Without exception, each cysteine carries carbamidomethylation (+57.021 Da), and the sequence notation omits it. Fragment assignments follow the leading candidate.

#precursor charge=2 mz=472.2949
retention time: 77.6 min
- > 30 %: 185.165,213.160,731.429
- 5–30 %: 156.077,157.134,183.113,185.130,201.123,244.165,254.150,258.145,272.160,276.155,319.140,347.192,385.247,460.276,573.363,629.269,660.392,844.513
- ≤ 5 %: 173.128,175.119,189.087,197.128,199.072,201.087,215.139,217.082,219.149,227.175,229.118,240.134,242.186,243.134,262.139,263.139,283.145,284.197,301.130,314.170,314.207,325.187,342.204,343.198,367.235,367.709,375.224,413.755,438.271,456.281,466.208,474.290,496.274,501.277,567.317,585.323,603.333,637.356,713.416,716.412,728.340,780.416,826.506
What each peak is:
276.16	y2
347.19	y3
460.28	y4
573.36	y5
660.39	y6
731.43	y7
844.51	y8
213.16	b2
284.20	b3
258.15	y2-H2O
713.42	y7-H2O
826.51	y8-H2O
413.76	y8-H2O^2
185.17	a2
157.13	int(LA-CO)
173.13	int(SI-CO)
183.11	int(SI-H2O)
185.13	int(LA)
201.09	int(AE)
201.12	int(SI)
227.18	int(IL)
254.15	int(LAS-H2O)
272.16	int(LAS)
314.17	int(LAE)
314.21	int(SIL)
385.25	int(LASI)
Leading candidate: VLASILAEK (very high)
Modified residues: none | Molecular formula: C43H78N10O13 | Calculated monoisotopic mass: 942.5750 Da | Cleavages seen: 7 of 8 | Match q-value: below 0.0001 | From protein: Lipopolysaccharide assembly protein A domain-containing protein (aq_1558, O67508) | Location: 200-208 | Species: Aquifex aeolicus | Neutral mass: 942.575 Da | Order taken from the database: E8-K9
Probable second peptide in the scan: EVLEVLKD, charge 2, m/z 472.77; its peaks: b2 229.12, y2 262.14, b3 342.20, y3 375.22, y4 474.29, y5 603.33

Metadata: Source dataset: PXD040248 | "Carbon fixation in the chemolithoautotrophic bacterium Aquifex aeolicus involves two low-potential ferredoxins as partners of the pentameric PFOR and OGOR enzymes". The biological material was derived from Aquifex aeolicus. Recorded for this sample: strain: VF5; material: cells; medium: SME mineral medium with thiosulfate under H2/CO2; time: late exponential phase; extract: total protein extract (5% SDS), S-Trap digestion. Enzymatic digestion was performed using trypsin. Fragmentation was carried out by HCD, with Q Exactive as the instrument.